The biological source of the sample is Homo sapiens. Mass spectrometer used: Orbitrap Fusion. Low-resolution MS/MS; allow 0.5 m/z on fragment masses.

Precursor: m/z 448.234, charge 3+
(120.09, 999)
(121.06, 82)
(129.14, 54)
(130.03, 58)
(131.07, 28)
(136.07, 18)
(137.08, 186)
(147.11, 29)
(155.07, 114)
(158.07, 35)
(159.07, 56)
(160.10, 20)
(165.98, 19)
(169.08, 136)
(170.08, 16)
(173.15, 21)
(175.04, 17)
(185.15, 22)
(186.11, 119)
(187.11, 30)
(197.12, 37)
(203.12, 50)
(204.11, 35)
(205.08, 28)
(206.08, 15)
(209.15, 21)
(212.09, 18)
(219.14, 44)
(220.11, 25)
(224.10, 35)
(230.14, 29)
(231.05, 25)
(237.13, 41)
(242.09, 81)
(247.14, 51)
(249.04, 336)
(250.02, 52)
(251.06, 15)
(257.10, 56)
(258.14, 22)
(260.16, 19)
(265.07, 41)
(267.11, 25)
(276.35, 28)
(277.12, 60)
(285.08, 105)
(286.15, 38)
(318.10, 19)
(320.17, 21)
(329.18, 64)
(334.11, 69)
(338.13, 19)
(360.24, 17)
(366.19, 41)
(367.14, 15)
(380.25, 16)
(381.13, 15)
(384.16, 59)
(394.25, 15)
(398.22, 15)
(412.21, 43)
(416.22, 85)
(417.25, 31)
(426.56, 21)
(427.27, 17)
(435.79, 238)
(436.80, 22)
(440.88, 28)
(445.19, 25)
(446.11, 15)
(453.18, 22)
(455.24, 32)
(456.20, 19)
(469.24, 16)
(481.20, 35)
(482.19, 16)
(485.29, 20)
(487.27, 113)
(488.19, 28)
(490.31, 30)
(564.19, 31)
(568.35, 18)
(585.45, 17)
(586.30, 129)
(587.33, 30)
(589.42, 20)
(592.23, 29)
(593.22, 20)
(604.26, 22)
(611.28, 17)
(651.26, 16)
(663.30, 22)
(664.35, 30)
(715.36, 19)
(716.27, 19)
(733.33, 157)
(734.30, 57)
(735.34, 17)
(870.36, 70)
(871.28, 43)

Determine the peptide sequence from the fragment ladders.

The neutral mass is 1341.680 Da for the 3+ precursor at m/z 448.234.

Series: y; read from: C-terminus; start: water plus a proton (19.018):
y? 155.07: +136.05 = an unread stretch
y? 242.09: +87.02 = S
y? 329.18: +87.09 = S
y? 416.22: +87.04 = S
y? 487.27: +71.05 = A
y? 586.30: +99.03 = V
y? 733.33: +147.03 = F
y? 870.36: +137.03 = H
End of the y ladder to MH+: 472.33 = an unread stretch

Combined: {472.33}HFVASSS{136.05}. These steps give only the mass of each gap.

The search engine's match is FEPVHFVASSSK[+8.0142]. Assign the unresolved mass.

Gap 472.33 -> FEPV (472.232)
Gap 136.05 -> K[+8.0142] (136.109)
The whole peptide comes to 1341.681 Da, against 1341.680 measured.

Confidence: secure, 99%
Peak annotations: 120.09 = imm. F | 249.04 = a2 | 435.79 = y8 2+ | 137.08 = y1-H2O | 733.33 = y7 | 586.30 = y6 | 155.07 = y1 | 487.27 = y5 | 416.22 = y4 | 242.09 = y2 | 870.36 = y8 | 329.18 = y3 | 277.12 = b2 | 734.30 = y7 13C | 871.28 = y8 13C | 224.10 = y2-H2O | 417.25 = y4 13C | 587.33 = y6 13C | 592.23 = b5-H2O | 488.19 = y5 13C